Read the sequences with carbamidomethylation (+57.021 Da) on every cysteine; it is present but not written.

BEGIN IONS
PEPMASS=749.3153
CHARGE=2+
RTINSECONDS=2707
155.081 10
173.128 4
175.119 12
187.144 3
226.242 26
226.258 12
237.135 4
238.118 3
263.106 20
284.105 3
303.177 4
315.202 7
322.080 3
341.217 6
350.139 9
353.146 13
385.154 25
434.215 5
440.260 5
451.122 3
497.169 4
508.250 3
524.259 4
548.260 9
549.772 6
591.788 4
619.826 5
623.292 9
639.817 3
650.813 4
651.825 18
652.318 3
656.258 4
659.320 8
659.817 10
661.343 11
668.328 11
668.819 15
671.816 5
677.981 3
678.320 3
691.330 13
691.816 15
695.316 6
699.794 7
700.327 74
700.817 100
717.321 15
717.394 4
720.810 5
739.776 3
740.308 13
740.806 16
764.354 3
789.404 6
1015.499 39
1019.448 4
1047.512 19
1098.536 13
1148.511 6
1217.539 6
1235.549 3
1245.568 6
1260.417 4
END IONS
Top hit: GPM[+15.9949]T[+79.9663]PEQLNMQR 0.99
Mods: oxidation on M3 and phosphorylation on T4
Matched intensity: 40%
Cleavages seen: 9 of 11
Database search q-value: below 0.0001
Neutral mass: 1496.616 Da
Fragment assignments:
- precursor-H3PO4^2, 700.327
- y8, 1015.499
- b4-H3PO4, 385.154
- precursor-NH3^2, 740.806
- y9-H3PO4, 1098.536
- precursor-H2O^2, 740.308
- y1, 175.119
- y5, 661.343
- b2, 155.081
- y10-H3PO4^2, 623.292
- y4, 548.260
- y10-H3PO4, 1245.568
- y6, 789.404
- y9-H3PO4^2, 549.772
- y3, 434.215
- y11-H3PO4^2, 671.816
- y11^2, 720.810
- y2, 303.177
- y8^2, 508.250
- b3-CH4SO, 238.118
- b3-H2O, 284.105

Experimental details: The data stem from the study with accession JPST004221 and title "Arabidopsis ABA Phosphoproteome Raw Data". Source organism: Arabidopsis thaliana. Recorded for this sample: strain: Col-0; genotype: wild type; material: root; treatment: abscisic acid (ABA); dose: 50 µM; time: 0 min; extract: phosphopeptide enrichment (HAMMOC). Proteins were subjected to digestion with trypsin. Precursors were fragmented using HCD; instrument: Q Exactive.